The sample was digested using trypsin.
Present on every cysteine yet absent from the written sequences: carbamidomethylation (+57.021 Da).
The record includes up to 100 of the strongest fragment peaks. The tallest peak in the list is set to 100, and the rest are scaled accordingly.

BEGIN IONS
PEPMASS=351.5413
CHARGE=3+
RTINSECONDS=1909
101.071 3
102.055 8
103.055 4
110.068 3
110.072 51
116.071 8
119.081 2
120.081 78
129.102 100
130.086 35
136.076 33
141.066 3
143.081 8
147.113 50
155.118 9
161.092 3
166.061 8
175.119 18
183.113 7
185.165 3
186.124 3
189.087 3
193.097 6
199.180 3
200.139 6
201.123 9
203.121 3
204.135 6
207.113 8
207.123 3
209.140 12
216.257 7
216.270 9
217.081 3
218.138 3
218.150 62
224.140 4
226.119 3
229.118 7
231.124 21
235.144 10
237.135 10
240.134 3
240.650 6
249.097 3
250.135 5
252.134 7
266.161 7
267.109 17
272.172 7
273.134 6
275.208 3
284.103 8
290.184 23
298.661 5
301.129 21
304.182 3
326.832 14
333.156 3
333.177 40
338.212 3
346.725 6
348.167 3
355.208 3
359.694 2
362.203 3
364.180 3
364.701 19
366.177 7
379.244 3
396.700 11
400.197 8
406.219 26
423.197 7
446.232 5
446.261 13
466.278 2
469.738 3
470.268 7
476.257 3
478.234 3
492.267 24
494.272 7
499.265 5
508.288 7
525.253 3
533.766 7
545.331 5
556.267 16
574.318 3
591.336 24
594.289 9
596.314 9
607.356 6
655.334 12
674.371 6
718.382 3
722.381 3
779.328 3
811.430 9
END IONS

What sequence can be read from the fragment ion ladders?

For precursor m/z 351.5413 and charge 3+: neutral mass 1051.602 Da.

y ladder, read from the C-terminal end, beginning with water plus a proton (19.018):
y1 147.113: +128.095 = K
y2 218.150: +71.037 = A
y3 333.177: +115.027 = maybe D
y4 446.261: +113.084 = L/I
y5 545.331: +99.070 = V
y6 674.371: +129.040 = E
y7 811.430: +137.059 = H
The gap from the last y ion to the whole peptide (MH+) is 241.18, which corresponds to possibly K + L/I (order not shown)

b ladder, read from the N-terminal end, beginning with a proton (1.007):
b(n) 379.244: +378.237 = an unresolved gap
b(n) 508.288: +129.044 = E
b(n) 607.356: +99.068 = V

Partial sequence: <gap 241.18>HEVL<gap 115.027>AK. L = Leu or Ile.

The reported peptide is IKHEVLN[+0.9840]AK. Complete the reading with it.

IK accounts for the 241.18 gap (calc. 241.179).
N[+0.9840] accounts for the 115.027 gap (calc. 115.027).
Total: 1051.603 Da calculated, 1051.602 Da from the precursor.

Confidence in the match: near certain, 99%
Annotation:
147.113	y1
218.150	y2
333.177	y3
446.261	y4
545.331	y5
674.371	y6
811.430	y7
406.219	y7^2
470.268	y8^2
379.244	b3
508.288	b4
607.356	b5
304.182	b5^2
129.102	y1-H2O
130.086	y1-NH3
200.139	y2-H2O
201.123	y2-NH3
348.167	int HEV-H2O
366.177	int HEV
494.272	int KHEV
102.055	immonium E
110.072	immonium H